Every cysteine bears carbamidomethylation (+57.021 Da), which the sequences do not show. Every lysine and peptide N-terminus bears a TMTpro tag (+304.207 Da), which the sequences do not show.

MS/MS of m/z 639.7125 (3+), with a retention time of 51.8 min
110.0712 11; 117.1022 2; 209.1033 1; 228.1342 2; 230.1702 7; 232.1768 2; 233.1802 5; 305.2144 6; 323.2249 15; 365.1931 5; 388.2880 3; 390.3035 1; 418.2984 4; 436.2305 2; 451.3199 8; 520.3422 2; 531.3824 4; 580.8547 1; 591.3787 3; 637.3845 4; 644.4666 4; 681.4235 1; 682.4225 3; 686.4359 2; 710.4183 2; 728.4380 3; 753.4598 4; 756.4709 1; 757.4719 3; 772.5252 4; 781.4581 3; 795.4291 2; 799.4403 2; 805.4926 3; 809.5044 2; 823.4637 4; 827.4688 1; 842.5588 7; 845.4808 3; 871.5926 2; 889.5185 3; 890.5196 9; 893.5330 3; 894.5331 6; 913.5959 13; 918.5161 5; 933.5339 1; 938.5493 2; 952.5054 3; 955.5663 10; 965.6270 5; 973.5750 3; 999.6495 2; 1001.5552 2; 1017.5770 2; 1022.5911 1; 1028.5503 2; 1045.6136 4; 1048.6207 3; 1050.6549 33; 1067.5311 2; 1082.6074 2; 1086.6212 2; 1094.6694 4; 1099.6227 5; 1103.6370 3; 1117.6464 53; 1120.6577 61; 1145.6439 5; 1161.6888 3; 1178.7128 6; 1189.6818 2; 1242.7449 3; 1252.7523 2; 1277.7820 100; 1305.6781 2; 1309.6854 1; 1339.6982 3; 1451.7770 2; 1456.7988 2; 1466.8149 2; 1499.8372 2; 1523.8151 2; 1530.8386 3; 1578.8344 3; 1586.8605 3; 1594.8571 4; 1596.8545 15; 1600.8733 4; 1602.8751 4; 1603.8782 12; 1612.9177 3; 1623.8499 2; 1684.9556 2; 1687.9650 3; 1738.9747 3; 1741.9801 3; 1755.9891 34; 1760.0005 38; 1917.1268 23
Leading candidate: LKDEWGEK
Certainty: high
PTMs: only the fixed ones
Elemental formula: C69[13C]21H144N14[15N]6O24
Error: -1.7 ppm
Intensity explained: 10%
Neutral mass: 1916.116 Da
Labelled peaks: 305.2144 -> whole tag | 390.3035 -> a1 | 418.2984 -> b1 | 451.3199 -> y1 | 637.3845 -> y3 | 823.4637 -> y4 | 952.5054 -> y5 | 965.6270 -> b3 | 1067.5311 -> y6 | 1094.6694 -> b4 | 1466.8149 -> b7 | 1499.8372 -> y7 | 1917.1268 -> precursor

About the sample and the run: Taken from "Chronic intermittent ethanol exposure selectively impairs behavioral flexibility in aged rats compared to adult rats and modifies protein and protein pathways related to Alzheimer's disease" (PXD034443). Organism(s): Rattus norvegicus. Sample details: material: hippocampus; time: aged (70 weeks old at start); tmt mix: ethanol gavage and water gavage rats; fraction: 7. Digestion was done with trypsin. What were the spectra measured on? Q Exactive HF.